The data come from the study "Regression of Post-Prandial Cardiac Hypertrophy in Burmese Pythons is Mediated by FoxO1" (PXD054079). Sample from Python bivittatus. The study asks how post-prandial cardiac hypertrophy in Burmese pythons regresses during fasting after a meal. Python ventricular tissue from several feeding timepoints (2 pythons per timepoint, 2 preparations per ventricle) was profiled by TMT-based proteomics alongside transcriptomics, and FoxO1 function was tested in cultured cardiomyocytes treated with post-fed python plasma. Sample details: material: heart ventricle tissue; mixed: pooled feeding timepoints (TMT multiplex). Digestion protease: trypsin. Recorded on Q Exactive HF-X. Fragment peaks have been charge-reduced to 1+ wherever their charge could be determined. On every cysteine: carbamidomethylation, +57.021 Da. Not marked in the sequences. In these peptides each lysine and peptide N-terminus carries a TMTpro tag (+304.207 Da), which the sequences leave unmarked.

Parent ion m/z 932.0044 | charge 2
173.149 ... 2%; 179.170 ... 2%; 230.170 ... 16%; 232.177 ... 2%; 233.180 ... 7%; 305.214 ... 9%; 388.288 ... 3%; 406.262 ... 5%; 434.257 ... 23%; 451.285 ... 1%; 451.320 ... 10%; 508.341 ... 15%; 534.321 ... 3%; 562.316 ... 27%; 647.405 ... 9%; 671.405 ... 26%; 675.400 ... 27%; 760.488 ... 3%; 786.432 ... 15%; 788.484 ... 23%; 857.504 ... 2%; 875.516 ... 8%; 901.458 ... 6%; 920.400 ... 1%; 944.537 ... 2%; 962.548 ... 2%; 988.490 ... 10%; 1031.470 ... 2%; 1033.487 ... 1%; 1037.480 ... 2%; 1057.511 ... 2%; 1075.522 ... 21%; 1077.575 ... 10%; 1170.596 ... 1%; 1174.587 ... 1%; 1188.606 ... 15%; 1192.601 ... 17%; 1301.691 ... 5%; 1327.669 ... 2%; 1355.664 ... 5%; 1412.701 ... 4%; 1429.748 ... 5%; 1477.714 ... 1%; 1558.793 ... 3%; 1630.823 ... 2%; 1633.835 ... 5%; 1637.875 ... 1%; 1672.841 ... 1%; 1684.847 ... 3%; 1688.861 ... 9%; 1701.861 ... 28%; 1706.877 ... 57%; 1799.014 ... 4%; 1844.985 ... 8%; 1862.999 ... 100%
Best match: EQILSSDDYGK
Confidence: 0.99
Alternatives: none
Elemental formula: C69[13C]14H133N15[15N]4O28
Calculated monoisotopic mass: 1861.9919 Da
Error: +1.3 ppm
Matched intensity: 71%
Bonds covered: 10 of 10
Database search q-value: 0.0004
Protein: Spectrin beta chain (LOC103066834, A0A9F2N7W4)
Residues: 658-668
Species: Python bivittatus
Observed mass: 1861.994 Da
Stretches of unproven order: none
What each peak is:
305.21,cleaved tag
406.26,a1
434.26,b1
451.32,y1
508.34,y2
534.32,a2
562.32,b2
647.41,a3
671.41,y3
675.40,b3
760.49,a4
786.43,y4
788.48,b4
857.50,b5-H2O
875.52,b5
901.46,y5
944.54,b6-H2O
962.55,b6
988.49,y6
1057.51,y7-H2O
1075.52,y7
1077.58,b7
1170.60,y8-H2O
1174.59,b8-H2O
1188.61,y8
1192.60,b8
1301.69,y9
1327.67,a9
1355.66,b9
1429.75,y10
1863.00,precursor